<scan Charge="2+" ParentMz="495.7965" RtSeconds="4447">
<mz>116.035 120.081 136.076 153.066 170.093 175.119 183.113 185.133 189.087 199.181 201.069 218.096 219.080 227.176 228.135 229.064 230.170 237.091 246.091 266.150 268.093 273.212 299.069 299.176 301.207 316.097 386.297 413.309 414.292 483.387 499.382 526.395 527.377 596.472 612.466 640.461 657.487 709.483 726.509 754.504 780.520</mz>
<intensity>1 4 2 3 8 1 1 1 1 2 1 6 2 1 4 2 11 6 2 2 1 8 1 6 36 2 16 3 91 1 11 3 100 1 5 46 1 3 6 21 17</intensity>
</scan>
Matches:
- (+229.16)-AIILNMS	likely
Explained peaks: 527.377 b3; 414.292 b2; 640.461 b4; 301.207 b1; 754.504 b5; 386.297 a2; 230.170 cleaved tag; 499.382 a3; 273.212 a1; 726.509 a5; 237.091 y2; 218.096 int NM-CO; 612.466 a4; 228.135 int LN; 219.080 y2-H2O; 246.091 int NM; 199.181 int II-CO; 227.176 int II

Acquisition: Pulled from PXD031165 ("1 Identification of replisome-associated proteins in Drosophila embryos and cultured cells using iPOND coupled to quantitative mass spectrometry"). The specimen is from Drosophila melanogaster. Recorded for this sample: extract: iPOND streptavidin pull-down of EdU-labelled nascent chromatin; multiplexed conditions: EdU pulse and thymidine chase replicates. Protease: trypsin. Fragmentation technique: HCD.